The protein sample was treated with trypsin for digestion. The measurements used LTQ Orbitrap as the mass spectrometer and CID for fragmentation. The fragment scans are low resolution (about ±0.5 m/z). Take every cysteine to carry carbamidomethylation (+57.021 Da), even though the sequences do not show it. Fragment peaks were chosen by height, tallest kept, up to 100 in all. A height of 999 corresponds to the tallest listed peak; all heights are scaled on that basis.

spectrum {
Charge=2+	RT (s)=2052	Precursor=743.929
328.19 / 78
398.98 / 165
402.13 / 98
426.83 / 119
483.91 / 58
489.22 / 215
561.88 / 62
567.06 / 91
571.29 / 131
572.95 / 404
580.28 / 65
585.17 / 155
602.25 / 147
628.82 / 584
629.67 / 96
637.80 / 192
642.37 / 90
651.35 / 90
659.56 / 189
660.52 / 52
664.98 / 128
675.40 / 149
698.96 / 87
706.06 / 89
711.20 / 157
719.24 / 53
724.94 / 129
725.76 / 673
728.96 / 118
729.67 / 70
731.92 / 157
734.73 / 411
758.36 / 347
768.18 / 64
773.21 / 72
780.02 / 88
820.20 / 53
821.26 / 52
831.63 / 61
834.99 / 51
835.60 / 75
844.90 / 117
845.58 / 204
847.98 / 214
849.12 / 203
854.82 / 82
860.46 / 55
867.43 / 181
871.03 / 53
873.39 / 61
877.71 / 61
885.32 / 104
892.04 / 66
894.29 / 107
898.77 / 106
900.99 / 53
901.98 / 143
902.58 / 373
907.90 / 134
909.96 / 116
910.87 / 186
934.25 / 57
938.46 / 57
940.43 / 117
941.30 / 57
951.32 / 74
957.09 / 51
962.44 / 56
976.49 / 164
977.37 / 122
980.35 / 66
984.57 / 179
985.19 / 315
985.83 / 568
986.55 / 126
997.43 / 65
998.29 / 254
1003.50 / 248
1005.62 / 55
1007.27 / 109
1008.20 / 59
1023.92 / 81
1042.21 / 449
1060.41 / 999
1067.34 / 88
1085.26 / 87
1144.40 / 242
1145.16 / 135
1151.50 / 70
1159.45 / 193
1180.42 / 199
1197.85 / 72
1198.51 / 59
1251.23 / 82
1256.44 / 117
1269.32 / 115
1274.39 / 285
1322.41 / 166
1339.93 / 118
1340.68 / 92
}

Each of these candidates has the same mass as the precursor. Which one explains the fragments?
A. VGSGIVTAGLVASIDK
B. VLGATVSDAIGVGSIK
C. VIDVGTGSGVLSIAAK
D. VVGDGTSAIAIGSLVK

VIDVGTGSGVLSIAAK, candidate C. For the b and y ions, the match counts are 3 for A, 5 for B, 24 for C and 3 for D.

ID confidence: high
Matched peaks: 1060.41 [y12]; 734.73 [p-H2O^2]; 902.58 [y10]; 758.36 [y8]; 1274.39 [y14]; 998.29 [b11]; 1003.50 [y11]; 489.22 [y5]; 845.58 [y9]; 1159.45 [y13]; 637.80 [y14^2]; 867.43 [b10-H2O]; 711.20 [b8-H2O]; 585.17 [b6]; 602.25 [y6]; 885.32 [b10]; 402.13 [y4]; 642.37 [b7]; 328.19 [b3]; 980.35 [b11-H2O]; 580.28 [y13^2]; 768.18 [b9-H2O]; 1198.51 [b13]